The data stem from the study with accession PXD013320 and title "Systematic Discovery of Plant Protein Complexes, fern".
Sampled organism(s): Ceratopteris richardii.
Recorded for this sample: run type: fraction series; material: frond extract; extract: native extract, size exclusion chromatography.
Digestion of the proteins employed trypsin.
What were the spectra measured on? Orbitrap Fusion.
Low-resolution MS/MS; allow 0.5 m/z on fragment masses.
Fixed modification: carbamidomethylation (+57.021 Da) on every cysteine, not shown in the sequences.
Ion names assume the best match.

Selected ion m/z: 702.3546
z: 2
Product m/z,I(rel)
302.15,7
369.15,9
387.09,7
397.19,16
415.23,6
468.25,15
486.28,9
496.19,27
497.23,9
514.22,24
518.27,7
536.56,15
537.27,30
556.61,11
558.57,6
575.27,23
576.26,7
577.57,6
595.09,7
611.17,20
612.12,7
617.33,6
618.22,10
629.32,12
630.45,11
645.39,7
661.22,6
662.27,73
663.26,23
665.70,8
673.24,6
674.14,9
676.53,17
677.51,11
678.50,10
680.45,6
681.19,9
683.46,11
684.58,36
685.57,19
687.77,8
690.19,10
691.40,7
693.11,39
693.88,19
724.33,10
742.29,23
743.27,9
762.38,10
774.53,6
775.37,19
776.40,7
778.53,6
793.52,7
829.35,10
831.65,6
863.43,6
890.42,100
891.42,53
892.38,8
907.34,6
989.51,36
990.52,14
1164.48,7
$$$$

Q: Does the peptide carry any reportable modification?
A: None.

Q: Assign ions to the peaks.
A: 518.27 [y(5)] | 575.27 [y(6)] | 662.27 [y(7)] | 775.37 [y(8)] | 890.42 [y(9)] | 989.51 [y(10)] | 302.15 [b(3)] | 415.23 [b(4)] | 514.22 [b(5)] | 629.32 [b(6)] | 742.29 [b(7)] | 829.35 [b(8)] | 397.19 [b(4)-18] | 496.19 [b(5)-18] | 611.17 [b(6)-18] | 724.33 [b(7)-18] | 486.28 [a(5) or y(10)-18^2+] | 693.11 [p-18^2+] | 497.23 [b(5)-18 isotope] | 576.26 [y(6) isotope] | 612.12 [b(6)-18 isotope] | 663.26 [y(7) isotope] | 743.27 [b(7) isotope] | 776.40 [y(8) isotope] | 891.42 [y(9) isotope] | 990.52 [y(10) isotope]

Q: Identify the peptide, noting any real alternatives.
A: EGDLVDISGNSIGK 99%

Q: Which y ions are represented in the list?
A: y5, y6, y7, y8, y9 and y10.